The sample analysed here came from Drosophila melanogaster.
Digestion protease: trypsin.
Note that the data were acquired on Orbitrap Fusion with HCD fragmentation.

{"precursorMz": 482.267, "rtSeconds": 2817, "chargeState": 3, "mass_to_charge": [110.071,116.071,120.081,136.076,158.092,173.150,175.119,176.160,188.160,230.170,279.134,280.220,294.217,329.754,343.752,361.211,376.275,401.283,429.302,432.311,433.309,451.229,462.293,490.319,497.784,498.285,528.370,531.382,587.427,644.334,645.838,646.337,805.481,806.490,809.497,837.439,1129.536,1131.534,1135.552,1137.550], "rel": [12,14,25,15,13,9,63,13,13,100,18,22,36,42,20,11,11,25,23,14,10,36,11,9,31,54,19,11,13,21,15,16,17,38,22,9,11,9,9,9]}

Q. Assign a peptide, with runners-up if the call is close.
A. [TMT6plex]-K[TMT6plex]YEDFER (high, 95%)

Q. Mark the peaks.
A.
120.081,Imm-F
136.076,Imm-Y
158.092,y1-NH3
175.119,y1
230.170,tag ion
294.217,b1^2
451.229,y3
497.784,b4^2
587.427,b1

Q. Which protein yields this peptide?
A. Bent, isoform F (bt, D1YSG0), residues 8270 to 8276.

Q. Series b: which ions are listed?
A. b1 and b4.

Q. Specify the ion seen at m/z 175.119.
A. m/z 175.119 is identified as y1, representing the last residue (R), charge 1+.

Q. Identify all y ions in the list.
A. y1 and y3.